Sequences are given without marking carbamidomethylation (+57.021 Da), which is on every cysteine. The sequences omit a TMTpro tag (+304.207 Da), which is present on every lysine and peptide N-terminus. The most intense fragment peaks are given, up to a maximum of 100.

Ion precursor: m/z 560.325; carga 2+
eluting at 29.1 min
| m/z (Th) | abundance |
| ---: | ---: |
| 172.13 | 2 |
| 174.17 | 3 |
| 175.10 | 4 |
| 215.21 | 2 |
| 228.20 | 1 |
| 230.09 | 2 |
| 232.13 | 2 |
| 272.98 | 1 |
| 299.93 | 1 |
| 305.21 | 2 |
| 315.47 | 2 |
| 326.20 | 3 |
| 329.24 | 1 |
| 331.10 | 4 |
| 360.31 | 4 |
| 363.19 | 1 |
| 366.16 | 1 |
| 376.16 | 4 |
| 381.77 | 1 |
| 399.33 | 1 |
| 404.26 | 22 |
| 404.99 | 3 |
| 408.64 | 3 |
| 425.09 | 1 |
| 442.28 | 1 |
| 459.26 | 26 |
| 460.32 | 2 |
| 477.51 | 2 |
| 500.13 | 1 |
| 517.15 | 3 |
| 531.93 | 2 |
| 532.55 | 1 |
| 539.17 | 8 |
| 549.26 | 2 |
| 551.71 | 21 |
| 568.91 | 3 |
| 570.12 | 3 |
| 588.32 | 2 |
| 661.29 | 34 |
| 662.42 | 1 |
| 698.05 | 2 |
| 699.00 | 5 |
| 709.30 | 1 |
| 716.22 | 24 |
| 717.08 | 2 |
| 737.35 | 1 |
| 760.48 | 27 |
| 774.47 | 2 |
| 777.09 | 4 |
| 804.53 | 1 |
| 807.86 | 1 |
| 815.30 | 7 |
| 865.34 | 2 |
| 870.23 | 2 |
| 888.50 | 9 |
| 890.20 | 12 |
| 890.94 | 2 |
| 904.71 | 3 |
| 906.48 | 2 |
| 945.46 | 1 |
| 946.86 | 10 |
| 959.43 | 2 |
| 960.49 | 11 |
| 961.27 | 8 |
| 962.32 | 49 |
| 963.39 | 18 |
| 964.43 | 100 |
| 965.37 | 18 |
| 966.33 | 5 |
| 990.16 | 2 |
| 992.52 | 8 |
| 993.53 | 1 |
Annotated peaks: y1 at 175.10, y2 at 232.13, y3 at 360.31, b1 at 404.26, y4 at 459.26, y4 isotope at 460.32, y5 at 588.32, b3 at 661.29, b3 isotope at 662.42, y6 at 716.22, y6 isotope at 717.08, b4 at 760.48, b5 at 888.50
Possible identities:
  VQEVQGR - very strong
Modified residues: only the fixed ones
Formula: C41[13C]7H83N13[15N]2O15
Calculated mass: 1118.6369 Da
Intensity explained: 30%
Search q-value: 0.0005
Source protein: Titin (TTN, Q8WZ42)
Protein's organism: Homo sapiens

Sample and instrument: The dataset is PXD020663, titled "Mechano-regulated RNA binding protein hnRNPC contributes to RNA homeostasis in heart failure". Sample origin: Homo sapiens. The protease here was trypsin. Spectra were acquired by CID fragmentation; the instrument was Orbitrap Fusion Lumos. Expect fragment mass errors of up to 0.5 m/z.